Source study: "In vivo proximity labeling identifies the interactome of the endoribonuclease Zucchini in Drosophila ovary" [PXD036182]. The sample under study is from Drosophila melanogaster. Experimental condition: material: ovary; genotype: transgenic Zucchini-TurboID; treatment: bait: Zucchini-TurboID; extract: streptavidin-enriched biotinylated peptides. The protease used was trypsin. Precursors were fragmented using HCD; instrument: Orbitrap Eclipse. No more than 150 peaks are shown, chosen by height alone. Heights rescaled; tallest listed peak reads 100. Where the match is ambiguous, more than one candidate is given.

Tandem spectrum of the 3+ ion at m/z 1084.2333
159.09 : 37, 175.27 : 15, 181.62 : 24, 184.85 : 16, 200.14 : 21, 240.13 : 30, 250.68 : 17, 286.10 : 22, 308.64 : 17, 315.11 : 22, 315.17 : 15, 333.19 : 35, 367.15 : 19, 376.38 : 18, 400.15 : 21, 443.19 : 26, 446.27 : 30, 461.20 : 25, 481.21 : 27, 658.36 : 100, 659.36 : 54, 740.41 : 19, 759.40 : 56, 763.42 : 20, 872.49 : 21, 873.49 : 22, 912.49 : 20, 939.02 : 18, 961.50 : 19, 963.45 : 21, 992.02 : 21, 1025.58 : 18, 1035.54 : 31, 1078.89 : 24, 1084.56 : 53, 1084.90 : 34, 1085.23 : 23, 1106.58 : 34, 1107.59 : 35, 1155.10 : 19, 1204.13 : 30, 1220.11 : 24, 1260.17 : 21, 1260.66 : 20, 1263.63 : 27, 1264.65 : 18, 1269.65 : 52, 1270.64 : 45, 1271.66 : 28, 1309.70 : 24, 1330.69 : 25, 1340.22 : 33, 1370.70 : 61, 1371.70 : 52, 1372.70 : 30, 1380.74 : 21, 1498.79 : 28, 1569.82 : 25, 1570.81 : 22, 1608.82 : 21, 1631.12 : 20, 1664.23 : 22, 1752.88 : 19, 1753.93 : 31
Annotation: y2 +WK (333.19), y3 +L (446.27), y5 +PD (658.36), y6 +T (759.40), y7 +L (872.49), y8 +Y (1035.54), y9 +A (1106.58), y10 +Y (1269.65), y11 +T (1370.70), y12 +K (1498.79), y13 +A (1569.82), y15 +AI (1753.93), b5 (461.20), b10 (963.45), b13 +KAT (1263.63), b18 (1752.88), y24-NH3++ (1330.69), b5-H2O (443.19), int. AK (200.14), imm(W) (159.09), y5 M+1 (659.36), y7 M+1 (873.49), y9 M+1 (1107.59), y11 M+1 (1371.70), y11 M+2 (1372.70)
Assignment: (+57.02)-GSTGTLGNFAKATYAAIAKTYAYLTPDLWK, probability 55%
Observed mass: 3249.678 Da